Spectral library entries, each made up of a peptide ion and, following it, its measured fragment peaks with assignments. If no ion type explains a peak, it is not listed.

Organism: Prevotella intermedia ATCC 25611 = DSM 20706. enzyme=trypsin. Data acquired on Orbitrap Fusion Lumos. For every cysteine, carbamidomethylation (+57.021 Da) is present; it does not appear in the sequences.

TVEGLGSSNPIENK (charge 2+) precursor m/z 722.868
102.05 ; intensité 0.06 <E immonium>
129.10 ; intensité 0.24 <y(1)-18>
130.09 ; intensité 0.07 <y(1)-17>
147.11 ; intensité 0.33 <y(1)>
173.13 ; intensité 1.00 <a(2)>
187.07 ; intensité 0.32 <int EG>
201.12 ; intensité 0.50 <b(2)>
261.16 ; intensité 0.43 <y(2)>
372.19 ; intensité 0.12 <y(3)-18>
387.19 ; intensité 0.15 <b(4)>
390.20 ; intensité 0.18 <y(3)>
558.29 ; intensité 0.28 <y(11)(2+)>
600.34 ; intensité 0.55 <y(5)>
714.38 ; intensité 0.14 <y(6)>
801.41 ; intensité 0.20 <y(7)>
888.45 ; intensité 0.20 <y(8)>
945.47 ; intensité 0.81 <y(9)>
1115.58 ; intensité 0.32 <y(11)>
1226.59 ; intensité 0.12 <y(12)-18>
1244.61 ; intensité 0.36 <y(12)>
Reliability: high, 99%

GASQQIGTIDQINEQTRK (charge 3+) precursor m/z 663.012
129.07 ; intensité 0.18 <b(2)>
129.10 ; intensité 0.27 <y(1)-18>
130.09 ; intensité 0.08 <y(1)-17>
147.11 ; intensité 0.18 <y(1)>
198.09 ; intensité 0.18 <b(3)-18>
214.15 ; intensité 0.12 <int QI-28>
216.10 ; intensité 0.38 <b(3)>
229.12 ; intensité 0.07 <int ID>
242.15 ; intensité 0.06 <int QI>
244.09 ; intensité 0.07 <int DQ>
254.15 ; intensité 0.07 <int IGT-18>
257.12 ; intensité 0.08 <int QQ>
272.16 ; intensité 0.06 <int IGT>
326.15 ; intensité 0.08 <b(4)-18>
327.13 ; intensité 0.09 <b(4)-17>
344.16 ; intensité 0.12 <b(4)>
357.18 ; intensité 0.07 <int IDQ>
472.21 ; intensité 0.06 <b(5)>
500.27 ; intensité 0.09 <y(8)-17(2+)>
508.78 ; intensité 0.12 <y(8)(2+)>
532.32 ; intensité 0.08 <y(4)>
566.29 ; intensité 0.12 <y(9)(2+)>
622.83 ; intensité 0.09 <y(10)(2+)>
673.36 ; intensité 0.12 <y(11)(2+)>
693.36 ; intensité 0.12 <y(12)-17(2+)>
701.87 ; intensité 1.00 <y(12)(2+)>
758.41 ; intensité 0.44 <y(13)(2+)>
775.41 ; intensité 0.39 <y(6)>
813.43 ; intensité 0.19 <y(14)-18(2+)>
813.93 ; intensité 0.45 <y(14)-17(2+)>
822.44 ; intensité 0.22 <y(14)(2+)>
877.96 ; intensité 0.13 <y(15)-17(2+)>
888.49 ; intensité 0.20 <y(7)>
1016.55 ; intensité 0.16 <y(8)>
1114.55 ; intensité 0.08 <y(9)-17>
1131.58 ; intensité 0.39 <y(9)>
1402.73 ; intensité 0.14 <y(12)>
Reliability: high, 98%